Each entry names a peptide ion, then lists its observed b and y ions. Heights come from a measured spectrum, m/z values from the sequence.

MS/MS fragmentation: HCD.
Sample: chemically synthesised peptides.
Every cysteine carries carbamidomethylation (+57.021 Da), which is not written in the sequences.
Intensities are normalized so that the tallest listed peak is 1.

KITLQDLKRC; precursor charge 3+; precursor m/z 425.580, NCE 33
463.245 = 1.00 "y3" / 288.668 = 1.00 "y4++" / 517.277 = 0.90 "y8++" /
691.356 = 0.83 "y5" / 819.414 = 0.82 "y6" / 576.329 = 0.56 "y4" /
466.753 = 0.54 "y7++" / 335.150 = 0.52 "y2" / 410.211 = 0.38 "y6++" /
573.819 = 0.35 "y9++" / 932.498 = 0.29 "y7" / 456.318 = 0.15 "b4" /
179.048 = 0.15 "y1" / 1033.546 = 0.13 "y8" / 242.186 = 0.12 "b2" /
232.126 = 0.10 "y3++" / 699.404 = 0.09 "b6" / 343.234 = 0.07 "b3" /
346.181 = 0.07 "y5++" / 584.377 = 0.01 "b5" / 292.692 = 0.01 "b5++"

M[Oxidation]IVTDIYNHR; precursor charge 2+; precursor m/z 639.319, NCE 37
918.443 = 1.00 "y7" / 1017.511 = 0.90 "y8" / 702.368 = 0.74 "y5" /
261.127 = 0.53 "b2" / 175.119 = 0.39 "y1" / 817.395 = 0.36 "y6" /
360.195 = 0.32 "b3" / 589.284 = 0.30 "y4" / 312.178 = 0.13 "y2" /
426.221 = 0.13 "y3" / 409.201 = 0.09 "y6++" / 1130.595 = 0.07 "y9" /
459.725 = 0.06 "y7++" / 576.270 = 0.03 "b5" / 351.688 = 0.03 "y5++" /
509.259 = 0.03 "y8++" / 461.243 = 0.01 "b4"

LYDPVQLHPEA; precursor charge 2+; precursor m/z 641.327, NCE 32
890.473 = 1.00 "y8" / 1005.500 = 0.64 "y9" / 445.740 = 0.39 "y8++" /
316.150 = 0.36 "y3" / 277.155 = 0.32 "b2" / 392.182 = 0.32 "b3" /
453.209 = 0.30 "y4" / 694.352 = 0.25 "y6" / 793.420 = 0.16 "y7" /
566.293 = 0.13 "y5" / 1168.563 = 0.12 "y10" / 503.254 = 0.09 "y9++" /
716.361 = 0.04 "b6" / 219.098 = 0.02 "y2" / 588.303 = 0.02 "b5" /
397.214 = 0.01 "y7++" / 489.234 = 0.01 "b4" / 829.445 = 0.01 "b7" /
966.504 = 0.01 "b8"

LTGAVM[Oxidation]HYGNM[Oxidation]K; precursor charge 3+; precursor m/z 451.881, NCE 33
628.276 = 1.00 "y5" / 765.335 = 0.91 "y6" / 465.213 = 0.80 "y4" /
215.139 = 0.59 "b2" / 570.252 = 0.56 "y10++" / 147.113 = 0.44 "y1" /
456.689 = 0.36 "y7++" / 912.370 = 0.36 "y7" / 294.148 = 0.35 "y2" /
620.776 = 0.32 "y11++" / 383.171 = 0.27 "y6++" / 541.742 = 0.20 "y9++" /
408.191 = 0.13 "y3" / 1011.439 = 0.09 "y8" / 530.748 = 0.06 "b10++"

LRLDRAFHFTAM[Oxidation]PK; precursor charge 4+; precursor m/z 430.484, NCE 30
505.288 = 1.00 "b8++" / 563.286 = 0.21 "y5" / 436.759 = 0.19 "b7++" /
244.166 = 0.18 "y2" / 462.238 = 0.13 "y4" / 419.900 = 0.11 "b10+++" /
664.865 = 0.10 "b11++" / 337.195 = 0.08 "b8+++" / 443.579 = 0.07 "b11+++" /
498.303 = 0.05 "b4" / 578.822 = 0.04 "b9++" / 710.354 = 0.04 "y6" /
355.681 = 0.04 "y6++" / 386.217 = 0.03 "b9+++" / 147.113 = 0.03 "y1" /
492.591 = 0.03 "b12+++" / 391.201 = 0.03 "y3" / 363.224 = 0.03 "b6++" /
629.346 = 0.03 "b10++" / 327.706 = 0.03 "b5++" / 407.878 = 0.02 "y10+++" /
738.382 = 0.02 "b12++" / 872.510 = 0.02 "b7" / 282.147 = 0.01 "y5++" /
424.210 = 0.01 "y7++" / 270.192 = 0.01 "b2" / 483.915 = 0.01 "y12+++" /
533.263 = 0.01 "y9++"

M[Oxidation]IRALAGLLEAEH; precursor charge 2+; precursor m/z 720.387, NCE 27
156.077 = 1.00 "y1" / 1284.698 = 0.88 "b12" / 1084.618 = 0.29 "b10" /
285.119 = 0.28 "y2" / 356.156 = 0.27 "y3" / 1155.655 = 0.23 "b11" /
542.813 = 0.19 "b10++" / 842.492 = 0.17 "b8" / 955.576 = 0.14 "b9" /
485.199 = 0.13 "y4" / 578.331 = 0.13 "b11++" / 478.292 = 0.10 "b9++"

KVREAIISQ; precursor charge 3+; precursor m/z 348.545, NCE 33
697.436 = 1.00 "b6" / 349.221 = 0.84 "b6++" / 147.076 = 0.51 "y1" /
584.352 = 0.46 "b5" / 292.679 = 0.28 "b5++" / 234.108 = 0.16 "y2" /
405.763 = 0.12 "b7++" / 810.520 = 0.08 "b7" / 513.314 = 0.06 "b4" /
384.272 = 0.05 "b3" / 449.279 = 0.04 "b8++" / 257.161 = 0.03 "b4++"

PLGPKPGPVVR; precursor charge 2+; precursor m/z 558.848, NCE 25
453.780 = 1.00 "y9++" / 624.383 = 0.41 "y6" / 510.322 = 0.29 "y10++" /
175.119 = 0.17 "y1" / 906.552 = 0.16 "y9" / 268.166 = 0.13 "b3" /
493.313 = 0.13 "b5" / 849.531 = 0.11 "y8" / 211.144 = 0.11 "b2" /
425.269 = 0.07 "y8++" / 942.577 = 0.06 "b10"

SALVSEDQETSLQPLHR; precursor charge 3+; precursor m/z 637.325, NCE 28
770.374 = 1.00 "y13++" / 819.908 = 0.55 "y14++" / 272.160 = 0.40 "b3" /
522.315 = 0.36 "y4" / 876.450 = 0.21 "y15++" / 159.076 = 0.16 "b2" /
650.373 = 0.11 "y5" / 951.537 = 0.11 "y8" / 726.857 = 0.10 "y12++" /
662.336 = 0.10 "y11++" / 850.489 = 0.10 "y7" / 371.229 = 0.08 "b4" /
763.457 = 0.06 "y6" / 1080.580 = 0.05 "y9" / 604.823 = 0.05 "y10++" /
175.119 = 0.05 "y1" / 312.178 = 0.05 "y2" / 1208.638 = 0.02 "y10" /
261.661 = 0.02 "y4++" / 458.261 = 0.01 "b5" / 911.968 = 0.01 "y16++" /
425.262 = 0.01 "y3" / 476.272 = 0.01 "y8++" / 1323.665 = 0.01 "y11" /
540.793 = 0.01 "y9++"

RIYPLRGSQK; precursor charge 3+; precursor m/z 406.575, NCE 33
433.256 = 1.00 "b3" / 536.307 = 0.93 "b9++" / 472.277 = 0.89 "b8++" /
270.192 = 0.45 "b2" / 147.113 = 0.32 "y1" / 400.250 = 0.26 "b6++" /
643.393 = 0.17 "b5" / 428.761 = 0.15 "b7++" / 785.463 = 0.10 "y7" /
393.235 = 0.08 "y7++" / 419.225 = 0.07 "y4" / 474.767 = 0.05 "y8++" /
530.309 = 0.05 "b4" / 575.326 = 0.04 "y5" / 943.547 = 0.04 "b8" /
265.658 = 0.03 "b4++" / 948.526 = 0.03 "y8" / 688.410 = 0.03 "y6" /
531.309 = 0.02 "y9++" / 856.515 = 0.02 "b7" / 362.203 = 0.02 "y3" /
1061.610 = 0.01 "y9" / 217.132 = 0.01 "b3++"

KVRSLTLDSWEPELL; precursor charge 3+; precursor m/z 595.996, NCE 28
771.402 = 1.00 "b13++" / 658.354 = 0.66 "b11++" / 827.944 = 0.29 "b14++" /
132.102 = 0.29 "y1" / 245.186 = 0.25 "y2" / 471.281 = 0.08 "y4" /
706.880 = 0.08 "b12++" / 593.833 = 0.08 "b10++" / 1315.678 = 0.06 "y11" /
1315.700 = 0.06 "b11" / 829.443 = 0.03 "y14++" / 913.547 = 0.03 "b8" /
500.793 = 0.03 "b9++" / 1186.658 = 0.03 "b10" / 779.909 = 0.02 "y13++" /
457.277 = 0.02 "b8++" / 1000.579 = 0.01 "b9" / 600.324 = 0.01 "y5"

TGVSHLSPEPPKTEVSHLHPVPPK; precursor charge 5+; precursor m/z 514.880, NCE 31
341.218 = 1.00 "y3" / 554.982 = 0.63 "y15+++" / 244.166 = 0.22 "y2" /
159.076 = 0.18 "b2" / 630.348 = 0.17 "y17+++" / 659.358 = 0.17 "y18+++" /
682.352 = 0.17 "b7" / 537.340 = 0.15 "y5" / 147.113 = 0.13 "y1" /
831.970 = 0.12 "y15++" / 670.870 = 0.12 "y12++" / 711.036 = 0.11 "b20+++" /
337.703 = 0.10 "y6++" / 482.236 = 0.10 "b5" / 908.447 = 0.08 "b9" /
783.444 = 0.07 "y14++" / 678.685 = 0.06 "b19+++" / 390.206 = 0.05 "b8++" /
454.727 = 0.05 "b9++" / 674.398 = 0.04 "y6" / 241.622 = 0.04 "b5++" /
171.113 = 0.04 "y3++" / 341.680 = 0.04 "b7++" / 522.631 = 0.04 "y14+++" /
503.254 = 0.03 "b10++" / 447.582 = 0.03 "y12+++" / 555.825 = 0.02 "y10++" /
269.173 = 0.02 "y5++" / 258.145 = 0.02 "b3"

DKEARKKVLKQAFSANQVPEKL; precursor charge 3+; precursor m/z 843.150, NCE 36
486.292 = 1.00 "y4" / 260.197 = 0.72 "y2" / 972.045 = 0.27 "b17++" /
1021.579 = 0.26 "b18++" / 908.015 = 0.24 "b16++" / 955.568 = 0.16 "b8" /
698.425 = 0.16 "b12++" / 598.877 = 0.15 "b10++" / 850.994 = 0.15 "b15++" /
1068.652 = 0.14 "b9" / 856.500 = 0.13 "b7" / 771.959 = 0.12 "b13++" /
534.830 = 0.12 "b9++" / 389.239 = 0.11 "y3" / 662.907 = 0.10 "b11++" /
1196.747 = 0.10 "b10" / 600.310 = 0.09 "b5" / 244.129 = 0.09 "b2" /
815.475 = 0.08 "b14++" / 585.361 = 0.08 "y5" / 1132.600 = 0.08 "y10" /
985.531 = 0.06 "y9" / 728.405 = 0.06 "b6" / 964.570 = 0.06 "y17++" /
827.462 = 0.05 "y7" / 1203.637 = 0.04 "y11" / 898.499 = 0.04 "y8" /
478.288 = 0.03 "b8++" / 373.172 = 0.03 "b3" / 1324.806 = 0.03 "b11"